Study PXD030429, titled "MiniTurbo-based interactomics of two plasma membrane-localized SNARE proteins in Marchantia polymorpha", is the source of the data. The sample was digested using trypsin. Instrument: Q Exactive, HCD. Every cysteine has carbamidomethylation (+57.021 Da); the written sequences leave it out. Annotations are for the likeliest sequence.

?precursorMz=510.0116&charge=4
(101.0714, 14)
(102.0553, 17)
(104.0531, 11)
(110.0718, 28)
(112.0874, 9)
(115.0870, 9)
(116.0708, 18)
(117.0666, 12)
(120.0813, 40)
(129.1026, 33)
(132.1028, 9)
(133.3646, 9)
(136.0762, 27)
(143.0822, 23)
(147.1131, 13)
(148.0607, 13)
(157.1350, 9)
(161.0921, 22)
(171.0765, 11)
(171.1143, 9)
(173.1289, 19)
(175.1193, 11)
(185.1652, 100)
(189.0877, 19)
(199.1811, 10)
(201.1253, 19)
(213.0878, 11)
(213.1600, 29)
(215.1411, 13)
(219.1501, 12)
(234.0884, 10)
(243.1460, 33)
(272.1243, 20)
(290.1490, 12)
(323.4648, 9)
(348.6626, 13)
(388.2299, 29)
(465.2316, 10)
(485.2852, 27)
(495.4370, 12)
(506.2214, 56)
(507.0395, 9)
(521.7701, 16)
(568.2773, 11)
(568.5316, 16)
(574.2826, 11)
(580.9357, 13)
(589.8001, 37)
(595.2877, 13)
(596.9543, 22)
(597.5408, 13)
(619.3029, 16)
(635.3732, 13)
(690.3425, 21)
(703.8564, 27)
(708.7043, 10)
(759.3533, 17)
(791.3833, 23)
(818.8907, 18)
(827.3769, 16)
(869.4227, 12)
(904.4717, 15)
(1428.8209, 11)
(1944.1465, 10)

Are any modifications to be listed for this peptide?
None to report.

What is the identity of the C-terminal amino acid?
That is aspartate (D).

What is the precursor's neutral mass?
That works out to 2036.017 Da: (m/z − 1.00728) × 4.

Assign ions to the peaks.
- 185.1652: a2
- 506.2214: y4
- 589.8001: y10++
- 213.1600: b2
- 110.0718: immonium H
- 703.8564: y12++
- 791.3833: y7
- 690.3425: y6
- 818.8907: y14++
- 102.0553: immonium E
- 619.3029: y5
- 904.4717: y8
- 869.4227: y15++
- 290.1490: y2
- 112.0874: immonium R-NH3

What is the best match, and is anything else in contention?
VLSTTEIDHHLTAISERD, confident

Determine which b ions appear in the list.
b2.

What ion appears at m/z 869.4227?
Peak m/z 869.4227 -> y15++: the last 15 residues (TTEIDHHLTAISERD), charge 2+.